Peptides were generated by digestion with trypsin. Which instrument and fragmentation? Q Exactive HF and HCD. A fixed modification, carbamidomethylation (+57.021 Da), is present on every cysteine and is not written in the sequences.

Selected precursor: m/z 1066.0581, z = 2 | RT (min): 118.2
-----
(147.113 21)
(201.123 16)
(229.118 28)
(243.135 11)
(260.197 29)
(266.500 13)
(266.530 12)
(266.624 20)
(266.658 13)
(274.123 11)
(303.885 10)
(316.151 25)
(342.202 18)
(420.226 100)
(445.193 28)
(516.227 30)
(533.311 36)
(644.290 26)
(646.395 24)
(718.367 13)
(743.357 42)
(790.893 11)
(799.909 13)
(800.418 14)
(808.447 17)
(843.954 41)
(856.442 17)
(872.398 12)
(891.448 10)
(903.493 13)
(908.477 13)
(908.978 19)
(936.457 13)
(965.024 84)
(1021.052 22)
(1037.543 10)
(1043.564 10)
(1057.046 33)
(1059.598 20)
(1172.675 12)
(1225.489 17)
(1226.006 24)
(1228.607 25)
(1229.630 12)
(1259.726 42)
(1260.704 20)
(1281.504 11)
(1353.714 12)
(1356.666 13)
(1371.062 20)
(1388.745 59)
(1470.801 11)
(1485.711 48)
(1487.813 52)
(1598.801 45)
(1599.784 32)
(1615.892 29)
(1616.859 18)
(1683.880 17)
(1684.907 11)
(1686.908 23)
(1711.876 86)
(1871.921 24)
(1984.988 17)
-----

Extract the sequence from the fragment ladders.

Precursor neutral mass is 2130.102 Da (m/z 1066.0581, charge state 2+).

Series: y; read from: C-terminus; start: water plus a proton (19.018):
y1 147.113: +128.095 = K
y2 260.197: +113.084 = L/I
y3 420.226: +160.029 = C(+57.02)
y4 533.311: +113.085 = L/I
y5 646.395: +113.084 = L/I
y7 903.493: +257.098 = tentatively A + W, or C(+57.02) + P, or E + Q, order unknown
y8 1059.598: +156.105 = R
y9 1172.675: +113.077 = L/I
y10 1259.726: +87.051 = S
y(n) 1615.892: +356.166 = an unresolved gap
How far from the last y ion to MH+? 515.22 = an unresolved gap

Take a proton (1.007) as the start and read the b series from the N-terminus:
b(n) 316.151: +315.144 = an unresolved gap
b(n) 445.193: +129.042 = E
b(n) 516.227: +71.034 = A
b(n) 644.290: +128.063 = Q
b(n) 743.357: +99.067 = V
b(n) 872.398: +129.041 = E
b(n) 1228.607: +356.209 = an unresolved gap
b(n) 1356.666: +128.059 = Q
b(n) 1485.711: +129.045 = E
b(n) 1598.801: +113.090 = L/I
b(n) 1711.876: +113.075 = L/I
b(n) 1871.921: +160.045 = C(+57.02)
b(n) 1984.988: +113.067 = L/I
From the final b ion to the full peptide (MH+, water subtracted): 128.11 = K

What the steps support is <315.144>EAQVESLRQELLCLK; they leave the rest open. L is written for L/I.

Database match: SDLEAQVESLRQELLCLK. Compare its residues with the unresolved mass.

The gap of 315.144 is SDL, calculated 315.143.
Whole peptide: calculated 2130.099 Da, measured 2130.102.

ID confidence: secure, 99%
Fragment assignments: 147.113 -> y1, 260.197 -> y2, 420.226 -> y3, 533.311 -> y4, 646.395 -> y5, 903.493 -> y7, 1059.598 -> y8, 1172.675 -> y9, 1259.726 -> y10, 1388.745 -> y11, 1487.813 -> y12, 1615.892 -> y13, 808.447 -> y13++, 1686.908 -> y14, 843.954 -> y14++, 908.477 -> y15++, 965.024 -> y16++, 316.151 -> b3, 445.193 -> b4, 516.227 -> b5, 644.290 -> b6, 743.357 -> b7, 872.398 -> b8, 1228.607 -> b11, 1356.666 -> b12, 1485.711 -> b13, 1598.801 -> b14, 799.909 -> b14++, 1711.876 -> b15, 856.442 -> b15++, 1871.921 -> b16, 936.457 -> b16++, 1984.988 -> b17, 1470.801 -> y12-NH3, 790.893 -> b14-H2O++, 1683.880 -> a15, 1057.046 -> precursor-H2O++, 201.123 -> int(SL), 229.118 -> int(DL), 243.135 -> int(LE), 274.123 -> int(LC), 800.418 -> b14++ iso1, 908.978 -> y15++ iso1